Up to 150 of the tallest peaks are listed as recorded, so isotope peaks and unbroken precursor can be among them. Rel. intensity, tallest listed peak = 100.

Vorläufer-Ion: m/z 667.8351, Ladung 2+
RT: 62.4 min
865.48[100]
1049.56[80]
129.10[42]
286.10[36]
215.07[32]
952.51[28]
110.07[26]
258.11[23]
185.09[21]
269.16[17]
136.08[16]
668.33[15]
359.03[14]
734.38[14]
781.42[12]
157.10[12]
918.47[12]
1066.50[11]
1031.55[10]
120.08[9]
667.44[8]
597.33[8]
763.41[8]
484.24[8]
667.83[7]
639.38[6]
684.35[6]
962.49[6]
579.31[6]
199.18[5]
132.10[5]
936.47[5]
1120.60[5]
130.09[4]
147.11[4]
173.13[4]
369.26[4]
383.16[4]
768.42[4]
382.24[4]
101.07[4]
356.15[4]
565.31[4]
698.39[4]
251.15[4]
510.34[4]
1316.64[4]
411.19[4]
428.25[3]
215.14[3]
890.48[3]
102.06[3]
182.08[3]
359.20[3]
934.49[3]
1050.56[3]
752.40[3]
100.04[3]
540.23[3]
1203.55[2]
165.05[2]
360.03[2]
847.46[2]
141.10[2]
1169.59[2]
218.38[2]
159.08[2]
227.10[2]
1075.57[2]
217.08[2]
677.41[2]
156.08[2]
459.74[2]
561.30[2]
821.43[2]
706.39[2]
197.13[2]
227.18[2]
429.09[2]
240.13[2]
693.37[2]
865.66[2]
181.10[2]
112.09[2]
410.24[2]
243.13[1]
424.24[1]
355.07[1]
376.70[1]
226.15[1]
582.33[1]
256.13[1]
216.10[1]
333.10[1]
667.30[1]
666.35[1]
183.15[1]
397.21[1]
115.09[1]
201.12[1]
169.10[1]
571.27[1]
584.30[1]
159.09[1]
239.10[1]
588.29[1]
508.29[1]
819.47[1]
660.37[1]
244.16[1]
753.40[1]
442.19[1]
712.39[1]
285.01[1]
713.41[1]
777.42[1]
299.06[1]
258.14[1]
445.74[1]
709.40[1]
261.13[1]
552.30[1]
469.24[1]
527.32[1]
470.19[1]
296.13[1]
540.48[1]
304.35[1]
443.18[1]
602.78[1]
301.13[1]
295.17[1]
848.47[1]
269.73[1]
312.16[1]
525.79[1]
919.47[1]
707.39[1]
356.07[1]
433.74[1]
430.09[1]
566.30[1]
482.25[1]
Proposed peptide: (ac)-GDAPSPEEKLHL, 0.99
Modified residues: acetylation on the N-terminus | Calculated mass: 1333.6514 Da | Mass error: +3.2 ppm | Explained intensity: 64% | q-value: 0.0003 | From protein: Tyrosine--tRNA ligase, cytoplasmic (YARS1, P54577) | Position in protein: 2-13 | Protein's organism: Homo sapiens | Measured neutral mass: 1333.656 Da
Ions assigned: b1 100.04, E immonium 102.06, H immonium 110.07, y1 132.10, int(AP-CO) 141.10, int(PS-CO) 157.10, int(AP) 169.10, int(PS) 185.09, b2 215.07, int(PE) 227.10, y2-H2O 251.15, int(APS) 256.13, a3 258.11, y2 269.16, b3 286.10, int(PEE) 356.15, y3 382.24, b4 383.16, int(PSPE) 411.19, y7-H2O 2+ 424.24, int(SPEE) 443.18, b5 470.19, int(PEEK) 484.24, int(EKLH) 508.29, y4 510.34, y10-NH3 2+ 552.30, int(PEEKL) 597.33, y5 639.38, precursor 2+ 667.83, int(PSPEEK) 668.33, int(PEEKLH) 734.38, y6 768.42, y7-H2O 847.46, y7-H2O iso1 848.47, y7 865.48, y8 952.51, y9-H2O 1031.55, y9 1049.56, y9 iso1 1050.56, b10 1066.50, y10 1120.60

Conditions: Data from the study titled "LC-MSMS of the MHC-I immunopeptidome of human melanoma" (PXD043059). The sample was taken from Homo sapiens. Experimental condition: extract: MHC class I immunoprecipitated peptides. Enzyme: none (no digestion step). The instrument used was orbitrap.